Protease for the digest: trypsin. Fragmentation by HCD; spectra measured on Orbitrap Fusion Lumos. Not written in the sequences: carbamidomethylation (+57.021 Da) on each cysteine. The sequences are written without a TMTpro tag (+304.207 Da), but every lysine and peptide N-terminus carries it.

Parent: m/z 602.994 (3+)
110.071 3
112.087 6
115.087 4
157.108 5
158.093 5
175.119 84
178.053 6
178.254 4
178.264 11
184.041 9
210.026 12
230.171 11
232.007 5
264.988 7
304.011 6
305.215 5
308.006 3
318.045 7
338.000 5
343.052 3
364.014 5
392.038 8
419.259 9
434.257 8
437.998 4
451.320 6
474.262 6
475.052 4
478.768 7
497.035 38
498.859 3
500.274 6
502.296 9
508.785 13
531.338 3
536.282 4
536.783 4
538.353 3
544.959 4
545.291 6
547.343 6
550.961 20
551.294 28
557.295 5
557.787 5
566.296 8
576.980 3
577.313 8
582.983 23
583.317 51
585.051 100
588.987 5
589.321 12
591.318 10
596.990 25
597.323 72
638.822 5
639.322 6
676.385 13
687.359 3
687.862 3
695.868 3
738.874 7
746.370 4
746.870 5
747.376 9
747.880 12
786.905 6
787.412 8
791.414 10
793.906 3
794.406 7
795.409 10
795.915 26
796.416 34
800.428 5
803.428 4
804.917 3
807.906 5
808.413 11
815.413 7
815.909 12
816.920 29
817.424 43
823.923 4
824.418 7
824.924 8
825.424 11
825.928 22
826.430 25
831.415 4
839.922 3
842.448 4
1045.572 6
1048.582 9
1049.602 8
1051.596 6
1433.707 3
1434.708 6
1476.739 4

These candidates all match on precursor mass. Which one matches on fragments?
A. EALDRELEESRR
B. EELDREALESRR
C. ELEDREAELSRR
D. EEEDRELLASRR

Answer: C
The matched b and y ions number 6 for A, 11 for B, 14 for C and 6 for D.

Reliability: very strong, 99%
Annotated peaks: y1 at 175.119, y4 at 531.338, y8(2+) at 508.785, y9(2+) at 566.296, y11(2+) at 687.359, b1 at 434.257, b2 at 547.343, b3 at 676.385, b4 at 791.414, b5(2+) at 474.262, b8(2+) at 638.822, b10 at 1476.739, b10(2+) at 738.874, b11(2+) at 816.920, y1-H2O at 157.108, y1-NH3 at 158.093, y7-H2O at 842.448, y8-NH3(2+) at 500.274, y9-H2O(2+) at 557.295, y9-NH3(2+) at 557.787, b11-NH3(2+) at 808.413, prec-H2O(3+) at 596.990, prec-NH3(3+) at 597.323, imm. R-NH3 at 112.087, whole tag at 305.215, b8(2+) iso1 at 639.322, y11(2+) iso1 at 687.862, b11(2+) iso1 at 817.424